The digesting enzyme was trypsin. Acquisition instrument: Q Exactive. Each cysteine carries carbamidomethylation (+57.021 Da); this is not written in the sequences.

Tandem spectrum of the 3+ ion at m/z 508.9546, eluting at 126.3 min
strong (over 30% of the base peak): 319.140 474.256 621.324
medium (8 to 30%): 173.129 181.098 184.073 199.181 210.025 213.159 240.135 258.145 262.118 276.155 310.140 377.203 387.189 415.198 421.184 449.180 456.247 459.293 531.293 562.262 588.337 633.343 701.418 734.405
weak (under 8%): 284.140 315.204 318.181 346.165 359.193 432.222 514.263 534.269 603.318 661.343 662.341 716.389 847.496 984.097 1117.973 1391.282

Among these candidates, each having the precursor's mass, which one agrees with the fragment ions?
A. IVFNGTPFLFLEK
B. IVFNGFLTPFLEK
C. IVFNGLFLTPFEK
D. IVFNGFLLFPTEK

Answer: D

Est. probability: 99%
Peaks accounted for: 474.256 is y4; 621.324 is y5; 319.140 is internal-FNG; 456.247 is y4-H2O; 258.145 is y2-H2O; 377.203 is y3; 276.155 is y2; 734.405 is y6; 531.293 is b5; 213.159 is b2; 262.118 is internal-FN; 318.181 is internal-GFL; 432.222 is internal-NGFL; 514.263 is b5-NH3; 603.318 is y5-H2O; 359.193 is y3-H2O; 847.496 is y7